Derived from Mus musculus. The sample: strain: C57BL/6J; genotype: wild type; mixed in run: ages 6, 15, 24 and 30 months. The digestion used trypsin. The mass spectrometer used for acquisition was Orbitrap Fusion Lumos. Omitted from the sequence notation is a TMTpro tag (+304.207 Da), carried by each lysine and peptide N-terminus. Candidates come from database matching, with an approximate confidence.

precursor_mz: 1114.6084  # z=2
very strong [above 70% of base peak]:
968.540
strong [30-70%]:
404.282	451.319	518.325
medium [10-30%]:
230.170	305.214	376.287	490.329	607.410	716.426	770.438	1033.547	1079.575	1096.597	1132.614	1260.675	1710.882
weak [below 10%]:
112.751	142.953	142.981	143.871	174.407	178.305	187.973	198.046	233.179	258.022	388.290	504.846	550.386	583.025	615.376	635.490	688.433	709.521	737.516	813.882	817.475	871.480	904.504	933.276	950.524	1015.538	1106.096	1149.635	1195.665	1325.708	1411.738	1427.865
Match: VNPTTSEVQPTM(+31.99)GVK - 0.90
Modified residues: dioxidation on M12
Chemical formula: C83[13C]14H164N20[15N]4O32S
Monoisotopic mass: 2227.2015 Da
Precursor error: +0.3 ppm
Matched intensity: 82%
Bond coverage: 14 of 14
Protein match: Mitochondrial brown fat uncoupling protein 1 (Ucp1, P12242)
Location: 2-16
Species: Mus musculus
Measured neutral mass: 2227.202 Da
Residues whose order the peaks leave open: none
Peak labels: 451.319 y1, 550.386 y2, 607.410 y3, 770.438 y4, 871.480 y5, 968.540 y6, 1096.597 y7, 1195.665 y8, 1411.738 y10, 1710.882 y13, 404.282 b1, 518.325 b2, 615.376 b3, 716.426 b4, 817.475 b5, 904.504 b6, 1033.547 b7, 1132.614 b8, 1260.675 b9, 950.524 y6-H2O, 1079.575 y7-NH3, 1015.538 b7-H2O, 376.287 a1, 490.329 a2, 688.433 a4, 1106.096 prec-NH3^2+, 305.214 cleaved tag